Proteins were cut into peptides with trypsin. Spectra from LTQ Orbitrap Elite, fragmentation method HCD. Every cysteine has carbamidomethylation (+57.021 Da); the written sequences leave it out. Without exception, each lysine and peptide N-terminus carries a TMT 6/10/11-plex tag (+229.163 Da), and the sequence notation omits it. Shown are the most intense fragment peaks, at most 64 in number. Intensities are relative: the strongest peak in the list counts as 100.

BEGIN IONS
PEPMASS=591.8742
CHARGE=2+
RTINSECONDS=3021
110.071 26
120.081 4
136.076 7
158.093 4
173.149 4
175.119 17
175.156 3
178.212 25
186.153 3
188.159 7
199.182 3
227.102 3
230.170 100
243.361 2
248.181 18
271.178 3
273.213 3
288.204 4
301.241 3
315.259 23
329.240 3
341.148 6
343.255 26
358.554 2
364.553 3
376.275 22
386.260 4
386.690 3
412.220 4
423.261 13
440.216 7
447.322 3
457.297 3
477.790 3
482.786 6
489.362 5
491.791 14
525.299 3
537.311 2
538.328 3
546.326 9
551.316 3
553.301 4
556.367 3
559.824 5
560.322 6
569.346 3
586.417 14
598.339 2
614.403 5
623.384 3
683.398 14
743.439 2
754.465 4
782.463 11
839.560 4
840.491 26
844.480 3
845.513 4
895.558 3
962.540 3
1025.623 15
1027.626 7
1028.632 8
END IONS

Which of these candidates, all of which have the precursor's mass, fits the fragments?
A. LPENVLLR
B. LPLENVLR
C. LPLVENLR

A. Counting the matched b and y ions gives 10 for A, 6 for B and 6 for C.

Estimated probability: 99%
Peak labels: 230.17 whole tag | 343.26 b1 | 840.49 y7 | 315.26 a1 | 175.12 y1 | 683.40 b4 | 782.46 b5 | 440.22 internal-PENV | 341.15 internal-PEN | 614.40 y5 | 754.47 a5 | 553.30 internal-PENVL | 158.09 y1-17 | 288.20 y2 | 271.18 y2-17 | 569.35 b3 | 895.56 b6 | 743.44 y6